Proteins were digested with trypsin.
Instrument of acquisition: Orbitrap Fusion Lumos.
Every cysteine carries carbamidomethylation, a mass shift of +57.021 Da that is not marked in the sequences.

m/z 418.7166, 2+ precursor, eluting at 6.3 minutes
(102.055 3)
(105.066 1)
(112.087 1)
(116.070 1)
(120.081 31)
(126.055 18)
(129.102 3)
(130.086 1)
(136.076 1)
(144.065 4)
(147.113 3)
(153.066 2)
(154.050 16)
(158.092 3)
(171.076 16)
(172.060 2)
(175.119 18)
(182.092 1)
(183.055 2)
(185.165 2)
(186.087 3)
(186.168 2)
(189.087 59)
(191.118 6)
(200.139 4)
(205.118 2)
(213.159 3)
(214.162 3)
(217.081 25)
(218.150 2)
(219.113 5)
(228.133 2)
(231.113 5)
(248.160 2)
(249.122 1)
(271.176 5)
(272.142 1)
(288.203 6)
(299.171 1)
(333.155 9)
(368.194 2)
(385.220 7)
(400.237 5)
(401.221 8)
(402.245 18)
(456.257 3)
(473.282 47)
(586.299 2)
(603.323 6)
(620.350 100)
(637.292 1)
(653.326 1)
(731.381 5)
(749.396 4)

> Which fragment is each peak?
E immonium 102.055, R-NH3 immonium 112.087, F immonium 120.081, y1-NH3 158.092, y1 175.119, int AN 186.087, a2 189.087, int FA-CO 191.118, int NL-CO 200.139, b2 217.081, int FA 219.113, int NL 228.133, y2-NH3 271.176, y2 288.203, int ANL 299.171, int FAN 333.155, y3-NH3 385.220, y3 402.245, y4-NH3 456.257, y4 473.282, y5-NH3 603.323, y5 620.350, y6-H2O 731.381, y6 749.396

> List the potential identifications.
SEFANLR
Estimated probability: 99%

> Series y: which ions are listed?
y1, y2, y3, y4, y5 and y6.

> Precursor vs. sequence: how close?
Since the calculated m/z is 418.7167, the error works out to -0.2 ppm.

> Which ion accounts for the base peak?
The annotation at m/z 620.350 is y5, which stands for the last 5 residues (FANLR), charge 1+.

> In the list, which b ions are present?
b2.